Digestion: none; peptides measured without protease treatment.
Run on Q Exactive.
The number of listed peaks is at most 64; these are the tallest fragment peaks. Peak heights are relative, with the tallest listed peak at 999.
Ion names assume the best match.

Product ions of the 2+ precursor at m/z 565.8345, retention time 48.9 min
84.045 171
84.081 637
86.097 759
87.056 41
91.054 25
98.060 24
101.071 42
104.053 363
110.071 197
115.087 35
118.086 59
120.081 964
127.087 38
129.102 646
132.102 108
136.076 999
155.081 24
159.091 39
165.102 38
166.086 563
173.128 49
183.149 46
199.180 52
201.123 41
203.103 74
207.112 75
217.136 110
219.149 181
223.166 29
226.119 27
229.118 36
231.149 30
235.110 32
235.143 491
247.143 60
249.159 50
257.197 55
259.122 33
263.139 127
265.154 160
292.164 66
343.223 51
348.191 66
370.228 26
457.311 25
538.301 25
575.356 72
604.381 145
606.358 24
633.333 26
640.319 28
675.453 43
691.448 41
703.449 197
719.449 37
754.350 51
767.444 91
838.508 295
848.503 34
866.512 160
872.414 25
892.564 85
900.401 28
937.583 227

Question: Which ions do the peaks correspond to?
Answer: 84.081 is immonium K-NH3, 86.097 is immonium L/I, 120.081 is immonium F, 136.076 is immonium Y, 166.086 is y1, 173.128 is int. SI-CO, 201.123 is int. SI, 235.143 is a2, 247.143 is y2-H2O, 257.197 is int. KK, 263.139 is b2, 265.154 is y2, 292.164 is int. YK, 348.191 is int. SIF, 457.311 is int. KKSI, 606.358 is b5, 691.448 is a6, 719.449 is b6, 848.503 is b7-H2O, 866.512 is b7

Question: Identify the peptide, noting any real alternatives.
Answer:
* VYKKSIFVF - very high, 99%

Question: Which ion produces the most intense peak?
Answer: The peak at m/z 136.076 is immonium Y: the immonium ion of tyrosine.

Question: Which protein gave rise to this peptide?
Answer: NADH dehydrogenase [ubiquinone] 1 beta subcomplex subunit 6 (NDUFB6, O95139), residues 64 to 72.

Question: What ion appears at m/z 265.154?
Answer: m/z 265.154, ion y2, the last 2 residues (VF), charge 1+.

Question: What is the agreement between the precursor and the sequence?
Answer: A theoretical m/z of 565.8341 puts the error at +0.8 ppm.